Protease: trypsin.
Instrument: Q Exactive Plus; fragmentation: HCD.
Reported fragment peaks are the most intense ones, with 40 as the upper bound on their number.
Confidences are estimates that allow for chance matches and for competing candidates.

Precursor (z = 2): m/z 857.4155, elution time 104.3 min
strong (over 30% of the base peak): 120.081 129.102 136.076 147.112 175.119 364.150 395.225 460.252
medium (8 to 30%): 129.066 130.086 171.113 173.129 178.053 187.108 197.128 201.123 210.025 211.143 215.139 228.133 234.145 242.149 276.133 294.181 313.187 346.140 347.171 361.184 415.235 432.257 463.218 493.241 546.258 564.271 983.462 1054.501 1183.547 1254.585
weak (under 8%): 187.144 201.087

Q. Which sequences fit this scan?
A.
1. AAFGLAEAGFNTAC(+57.02)VSK (prob. 99%)

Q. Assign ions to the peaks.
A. immonium F (120.081) | y1-H2O (129.102) | y1-NH3 (130.086) | y1 (147.112) | y2 (234.145) | int GLA (242.149) | int AFG (276.133) | b4 (347.171) | a5 (432.257) | b5 (460.252) | y4 (493.241) | y5 (564.271) | y9 (983.462) | y10 (1054.501) | y11 (1183.547) | y12 (1254.585)

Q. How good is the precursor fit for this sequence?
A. Theoretical m/z = 857.4169, thus error = -1.6 ppm.

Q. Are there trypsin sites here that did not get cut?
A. The peptide contains none.